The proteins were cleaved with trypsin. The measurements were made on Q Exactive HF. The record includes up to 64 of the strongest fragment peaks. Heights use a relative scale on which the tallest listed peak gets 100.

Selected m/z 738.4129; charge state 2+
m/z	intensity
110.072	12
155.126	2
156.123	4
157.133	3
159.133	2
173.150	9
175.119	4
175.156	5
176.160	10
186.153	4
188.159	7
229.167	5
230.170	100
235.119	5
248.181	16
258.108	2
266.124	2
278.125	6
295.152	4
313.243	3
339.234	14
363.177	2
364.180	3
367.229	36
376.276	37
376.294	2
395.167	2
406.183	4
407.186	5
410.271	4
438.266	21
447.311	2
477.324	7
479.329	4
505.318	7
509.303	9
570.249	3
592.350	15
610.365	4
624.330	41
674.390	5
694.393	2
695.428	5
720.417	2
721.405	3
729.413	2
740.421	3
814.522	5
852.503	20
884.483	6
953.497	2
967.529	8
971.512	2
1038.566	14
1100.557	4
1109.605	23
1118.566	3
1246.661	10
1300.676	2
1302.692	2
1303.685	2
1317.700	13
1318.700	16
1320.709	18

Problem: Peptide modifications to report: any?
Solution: Reportable modification: yes; a TMT 6/10/11-plex tag on the N-terminus and a TMT 6/10/11-plex tag on K9.

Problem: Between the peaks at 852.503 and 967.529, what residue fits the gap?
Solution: The separation is 115.026, consistent with aspartate (D) at residue mass 115.027.

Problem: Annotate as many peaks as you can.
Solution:
  376.28 y1
  505.32 y2
  592.35 y3
  852.50 y5
  967.53 y6
  1038.57 y7
  1109.61 y8
  367.23 b1
  438.27 b2
  509.30 b3
  624.33 b4
  884.48 b6
  971.51 b7
  1100.56 b8
  721.41 y4-18
  953.50 b7-18
  339.23 a1
  410.27 a2
  729.41 parent-18^2
  258.11 int AAD
  110.07 imm(H)
  230.17 tag ion

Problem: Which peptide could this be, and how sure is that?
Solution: (tmt)-HAADIFSEK(tmt) (0.99)

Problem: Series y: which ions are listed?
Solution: y1, y2, y3, y5, y6, y7 and y8.

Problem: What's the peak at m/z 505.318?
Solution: Identity of m/z 505.318: y2 - the last 2 residues (EK), charge 1+.

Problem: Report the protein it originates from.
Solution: Nebulin (NEB, F6U1P4), residues 5347 to 5355.

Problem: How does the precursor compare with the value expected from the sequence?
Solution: The m/z should be 738.4166 in theory, so the error is -5.0 ppm.